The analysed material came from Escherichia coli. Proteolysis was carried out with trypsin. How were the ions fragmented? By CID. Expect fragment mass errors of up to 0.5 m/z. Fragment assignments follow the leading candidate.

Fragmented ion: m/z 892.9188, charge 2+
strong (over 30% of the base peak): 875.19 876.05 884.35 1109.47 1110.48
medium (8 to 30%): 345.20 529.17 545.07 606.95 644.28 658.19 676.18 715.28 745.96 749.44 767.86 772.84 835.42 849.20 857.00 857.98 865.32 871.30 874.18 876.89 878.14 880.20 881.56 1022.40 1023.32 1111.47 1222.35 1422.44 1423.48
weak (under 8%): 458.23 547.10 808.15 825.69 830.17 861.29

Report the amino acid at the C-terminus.
That is arginine (R).

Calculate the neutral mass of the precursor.
The neutral mass is 1783.823 Da, from (m/z − 1.00728) × 2.

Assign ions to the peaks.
{"y3": 345.20, "y4": 458.23, "y5": 529.17, "y6": 644.28, "y7": 715.28, "y8": 875.19, "y9": 1022.40, "y10": 1109.47, "y11": 1222.35, "b6": 676.18, "b5-H2O": 545.07, "b6-H2O": 658.19, "b13-H2O": 1422.44, "b13-NH3": 1423.48, "y8 13C": 876.05, "y10 13C": 1110.48}

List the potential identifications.
ETANM[Oxidation]ISFC[Carbamidomethyl]ADAIGIR (high)

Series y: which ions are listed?
y3, y4, y5, y6, y7, y8, y9, y10 and y11.